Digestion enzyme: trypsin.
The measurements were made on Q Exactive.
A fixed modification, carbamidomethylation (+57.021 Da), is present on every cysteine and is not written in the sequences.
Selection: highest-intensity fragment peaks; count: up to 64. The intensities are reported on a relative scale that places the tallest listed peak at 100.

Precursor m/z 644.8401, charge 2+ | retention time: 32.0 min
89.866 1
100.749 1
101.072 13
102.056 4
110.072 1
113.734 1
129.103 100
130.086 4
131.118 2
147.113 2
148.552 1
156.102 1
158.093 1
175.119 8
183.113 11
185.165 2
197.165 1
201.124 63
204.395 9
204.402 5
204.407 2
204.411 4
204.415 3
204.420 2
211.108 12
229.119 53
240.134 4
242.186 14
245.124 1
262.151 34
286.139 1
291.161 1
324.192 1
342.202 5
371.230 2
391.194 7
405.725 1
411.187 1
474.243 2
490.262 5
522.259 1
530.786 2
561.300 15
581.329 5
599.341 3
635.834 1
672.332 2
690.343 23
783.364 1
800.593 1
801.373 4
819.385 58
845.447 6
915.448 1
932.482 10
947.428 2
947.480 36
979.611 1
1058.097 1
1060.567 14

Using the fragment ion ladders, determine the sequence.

Precursor neutral mass is 1287.666 Da (m/z 644.8401, charge state 2+).

Stepping through the y ions from the C-terminus, beginning from water plus a proton (19.018):
y1 175.119: +156.101 = R
y2 262.151: +87.032 = S
y3 391.194: +129.043 = E
y4 490.262: +99.068 = V
y5 561.300: +71.038 = A
y6 690.343: +129.043 = E
y7 819.385: +129.042 = E
y8 947.480: +128.095 = K
y9 1060.567: +113.087 = L/I
Interval from the last y ion to the full peptide (MH+): 228.11 = tentatively D + L/I, or E + V, or M + P, order unknown

b series (read from the N-terminus; start 1.007, a proton):
b2 229.119: +228.112 = tentatively D + L/I, or E + V, or M + P, order unknown
b3 342.202: +113.083 = L/I
b5 599.341: +257.139 = tentatively E + K, or R + T, order unknown

These steps get as far as <228.112>LKEEAVESR, leaving the gaps open. Mass does not tell L from I, so L stands for either.

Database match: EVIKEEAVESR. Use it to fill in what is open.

The gap of 228.112 is EV, calculated 228.111.
Peptide mass: 1287.667 Da (calculated).

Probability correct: 0.99
Fragment ions:
175.12 → y1
262.15 → y2
391.19 → y3
490.26 → y4
561.30 → y5
690.34 → y6
819.39 → y7
947.48 → y8
474.24 → y8(2+)
1060.57 → y9
530.79 → y9(2+)
229.12 → b2
342.20 → b3
599.34 → b5
158.09 → y1-NH3
245.12 → y2-NH3
672.33 → y6-H2O
801.37 → y7-H2O
211.11 → b2-H2O
324.19 → b3-H2O
581.33 → b5-H2O
102.06 → a1
201.12 → a2
635.83 → parent-H2O(2+)
242.19 → int. IK
371.23 → int. IKE